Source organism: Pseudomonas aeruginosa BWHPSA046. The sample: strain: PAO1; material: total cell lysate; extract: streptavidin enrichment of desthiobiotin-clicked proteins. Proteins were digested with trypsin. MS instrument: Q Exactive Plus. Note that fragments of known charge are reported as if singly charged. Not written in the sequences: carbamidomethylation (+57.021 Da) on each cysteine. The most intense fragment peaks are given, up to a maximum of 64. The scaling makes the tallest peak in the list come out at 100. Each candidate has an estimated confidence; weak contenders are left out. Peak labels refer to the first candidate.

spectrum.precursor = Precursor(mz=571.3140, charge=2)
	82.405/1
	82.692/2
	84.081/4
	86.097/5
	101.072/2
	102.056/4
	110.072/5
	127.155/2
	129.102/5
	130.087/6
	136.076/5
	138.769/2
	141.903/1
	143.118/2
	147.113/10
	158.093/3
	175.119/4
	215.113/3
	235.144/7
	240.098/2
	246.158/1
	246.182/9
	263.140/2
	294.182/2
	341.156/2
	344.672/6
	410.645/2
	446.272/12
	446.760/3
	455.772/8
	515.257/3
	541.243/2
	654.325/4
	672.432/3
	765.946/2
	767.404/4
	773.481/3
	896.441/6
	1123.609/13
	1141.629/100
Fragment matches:
y1: 147.113
y2: 246.182
y6: 672.432
y7: 773.481
y8^2+: 455.772
b6: 541.243
b7: 654.325
b8: 767.404
b9: 896.441
y1-H2O: 129.102
y1-NH3: 130.087
y8-H2O^2+: 446.760
prec: 1141.629
Imm-K-NH3: 84.081
Imm-L/I: 86.097
Imm-E: 102.056
Imm-H: 110.072
Interpretation: SGSHTALIEVK (99%)
Molecular formula: C49H84N14O17; Calculated mass: 1140.6139 Da; Precursor mass error: -0.4 ppm; Bonds covered: 8 of 10; Neutral mass: 1140.613 Da